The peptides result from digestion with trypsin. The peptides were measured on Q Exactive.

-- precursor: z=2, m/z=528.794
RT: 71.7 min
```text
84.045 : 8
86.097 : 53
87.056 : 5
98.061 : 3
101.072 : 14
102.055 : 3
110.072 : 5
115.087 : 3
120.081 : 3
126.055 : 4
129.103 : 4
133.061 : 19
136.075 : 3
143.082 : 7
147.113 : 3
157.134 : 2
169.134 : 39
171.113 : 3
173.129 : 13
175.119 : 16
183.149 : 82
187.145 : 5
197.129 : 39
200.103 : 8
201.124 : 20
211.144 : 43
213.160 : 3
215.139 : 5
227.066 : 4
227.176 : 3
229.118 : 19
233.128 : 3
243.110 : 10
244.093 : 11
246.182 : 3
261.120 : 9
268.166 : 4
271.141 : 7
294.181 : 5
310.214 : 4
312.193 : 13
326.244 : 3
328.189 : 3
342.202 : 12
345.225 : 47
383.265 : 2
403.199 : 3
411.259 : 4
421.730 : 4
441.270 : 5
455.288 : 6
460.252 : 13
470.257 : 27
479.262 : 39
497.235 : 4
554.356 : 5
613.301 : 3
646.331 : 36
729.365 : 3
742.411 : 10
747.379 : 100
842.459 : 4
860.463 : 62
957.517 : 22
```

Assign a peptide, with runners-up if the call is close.
VPLTWDGLR
Confidence: 0.99
Other candidates: none in contention

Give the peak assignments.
{"86.097": "immonium L/I", "169.134": "a2+", "171.113": "internal GL", "175.119": "y1+", "183.149": "internal PL-CO", "187.145": "internal LT-CO", "197.129": "b2+", "211.144": "internal PL", "215.139": "internal LT", "294.181": "internal PLT-H2O", "310.214": "b3+", "312.193": "internal PLT", "345.225": "y3+", "383.265": "a4+", "411.259": "b4+", "421.730": "y7-H2O++", "460.252": "y4+", "470.257": "y8-H2O++", "479.262": "y8++", "613.301": "internal PLTWD", "646.331": "y5+", "729.365": "y6-H2O+", "747.379": "y6+", "842.459": "y7-H2O+", "860.463": "y7+", "957.517": "y8+"}

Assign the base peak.
m/z 747.379, ion y6+, the last 6 residues (TWDGLR), charge 1+.